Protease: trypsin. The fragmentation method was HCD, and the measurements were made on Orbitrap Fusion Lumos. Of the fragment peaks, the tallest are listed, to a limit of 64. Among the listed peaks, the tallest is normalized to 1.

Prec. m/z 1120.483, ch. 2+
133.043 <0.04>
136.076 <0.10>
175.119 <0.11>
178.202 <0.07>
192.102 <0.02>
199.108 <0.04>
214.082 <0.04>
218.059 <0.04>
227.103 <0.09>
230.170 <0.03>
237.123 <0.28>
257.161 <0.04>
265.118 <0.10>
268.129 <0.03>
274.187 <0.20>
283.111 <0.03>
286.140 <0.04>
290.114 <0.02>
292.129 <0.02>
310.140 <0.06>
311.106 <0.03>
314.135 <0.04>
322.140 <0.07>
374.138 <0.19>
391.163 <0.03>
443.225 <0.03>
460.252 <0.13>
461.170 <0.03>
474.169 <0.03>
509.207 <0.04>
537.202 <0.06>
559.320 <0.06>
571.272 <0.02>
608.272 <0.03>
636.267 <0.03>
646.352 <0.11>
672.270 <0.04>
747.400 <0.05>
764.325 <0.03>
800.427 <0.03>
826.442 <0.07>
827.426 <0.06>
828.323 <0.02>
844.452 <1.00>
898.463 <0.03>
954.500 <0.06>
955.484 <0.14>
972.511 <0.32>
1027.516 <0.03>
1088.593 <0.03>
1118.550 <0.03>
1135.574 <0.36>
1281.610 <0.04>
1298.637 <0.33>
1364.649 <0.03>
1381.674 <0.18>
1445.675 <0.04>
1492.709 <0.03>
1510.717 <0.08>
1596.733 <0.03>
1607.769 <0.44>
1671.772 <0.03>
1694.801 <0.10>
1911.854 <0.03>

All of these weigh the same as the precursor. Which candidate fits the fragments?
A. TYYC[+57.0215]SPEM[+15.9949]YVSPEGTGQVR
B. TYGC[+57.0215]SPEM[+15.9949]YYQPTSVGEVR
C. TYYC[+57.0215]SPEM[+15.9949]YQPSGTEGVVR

Answer: B
Ion matches (b and y): 3 for A, 14 for B and 4 for C.

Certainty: confident, 99%
Fragment assignments:
- 133.043: immonium C(cam)
- 136.076: immonium Y
- 175.119: y1
- 199.108: int(PT)
- 218.059: int(GC[+57.0215])
- 227.103: int(PE)
- 237.123: a2
- 257.161: y2-NH3
- 265.118: b2
- 268.129: int(PTS-H2O)
- 274.187: y2
- 283.111: int(M[+15.9949]Y-CO)
- 286.140: int(PTS)
- 292.129: int(YQ)
- 311.106: int(M[+15.9949]Y)
- 314.135: int(SPE)
- 322.140: b3
- 374.138: int(PEM[+15.9949])
- 443.225: y4-NH3
- 460.252: y4
- 461.170: int(SPEM[+15.9949])
- 474.169: int(M[+15.9949]YY)
- 537.202: int(PEM[+15.9949]Y)
- 559.320: y5
- 571.272: int(PTSVGE)
- 646.352: y6
- 747.400: y7
- 826.442: y8-H2O
- 827.426: y8-NH3
- 828.323: int(PEM[+15.9949]YYQ)
- 844.452: y8
- 954.500: y9-H2O
- 955.484: y9-NH3
- 972.511: y9
- 1118.550: y10-NH3
- 1135.574: y10
- 1281.610: y11-NH3
- 1298.637: y11
- 1381.674: y12-CH4SO
- 1445.675: y12
- 1510.717: y13-CH4SO
- 1607.769: y14-CH4SO
- 1671.772: y14
- 1694.801: y15-CH4SO
- 1911.854: y17-CH4SO